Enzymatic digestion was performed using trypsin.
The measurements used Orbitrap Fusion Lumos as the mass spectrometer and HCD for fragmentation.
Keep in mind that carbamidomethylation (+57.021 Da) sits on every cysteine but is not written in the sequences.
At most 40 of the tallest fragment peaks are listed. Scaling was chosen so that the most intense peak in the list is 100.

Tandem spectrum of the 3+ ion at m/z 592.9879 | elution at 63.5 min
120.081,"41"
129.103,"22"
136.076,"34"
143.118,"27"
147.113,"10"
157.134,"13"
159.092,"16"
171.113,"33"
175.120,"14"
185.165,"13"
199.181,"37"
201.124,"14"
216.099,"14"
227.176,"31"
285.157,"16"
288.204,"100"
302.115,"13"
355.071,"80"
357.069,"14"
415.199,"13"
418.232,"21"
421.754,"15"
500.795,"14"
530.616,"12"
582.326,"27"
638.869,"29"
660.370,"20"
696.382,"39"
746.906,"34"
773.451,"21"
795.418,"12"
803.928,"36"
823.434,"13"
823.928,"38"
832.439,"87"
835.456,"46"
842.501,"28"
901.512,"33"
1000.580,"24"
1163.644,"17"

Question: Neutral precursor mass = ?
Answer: 1775.942 Da, i.e. (m/z − 1.00728) × 3.

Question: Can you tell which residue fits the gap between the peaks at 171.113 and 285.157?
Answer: Observed difference: 114.044. Matching residue: asparagine (N). Residue mass: 114.043.

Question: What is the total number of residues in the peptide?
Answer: Residue count: 15.

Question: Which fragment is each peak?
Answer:
136.076 immonium Y
143.118 a2
171.113 b2
175.120 y1
216.099 NT internal
285.157 b3
288.204 y2
660.370 y5
696.382 y11²⁺
746.906 y12²⁺
773.451 y6
795.418 y13-NH3²⁺
803.928 y13²⁺
823.434 y14-H2O²⁺
823.928 y14-NH3²⁺
832.439 y14²⁺

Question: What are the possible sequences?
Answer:
1. LGNTNLYVEIEKDLR - confident, 99%